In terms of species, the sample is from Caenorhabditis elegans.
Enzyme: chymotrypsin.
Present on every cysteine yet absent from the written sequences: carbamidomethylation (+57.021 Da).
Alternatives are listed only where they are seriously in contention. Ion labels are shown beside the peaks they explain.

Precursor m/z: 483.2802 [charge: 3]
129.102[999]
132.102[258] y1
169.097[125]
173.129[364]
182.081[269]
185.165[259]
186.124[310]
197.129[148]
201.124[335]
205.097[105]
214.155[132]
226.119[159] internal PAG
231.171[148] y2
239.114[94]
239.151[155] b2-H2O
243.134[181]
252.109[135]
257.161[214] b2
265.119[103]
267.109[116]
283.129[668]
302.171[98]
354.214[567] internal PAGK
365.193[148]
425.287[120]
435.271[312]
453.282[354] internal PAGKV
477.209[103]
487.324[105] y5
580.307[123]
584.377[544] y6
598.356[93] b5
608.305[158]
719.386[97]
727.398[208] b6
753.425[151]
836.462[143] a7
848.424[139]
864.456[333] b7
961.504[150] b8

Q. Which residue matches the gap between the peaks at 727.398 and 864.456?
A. Measured gap 137.058 versus residue mass 137.059: a match to histidine (H).

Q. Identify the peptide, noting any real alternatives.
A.
#1 KQLEVEHPAGKVL: 0.99

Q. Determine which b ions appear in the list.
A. b2, b5, b6, b7 and b8.

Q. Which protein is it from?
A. T-complex protein 1 subunit alpha (cct-1, P41988), residues 67 to 79.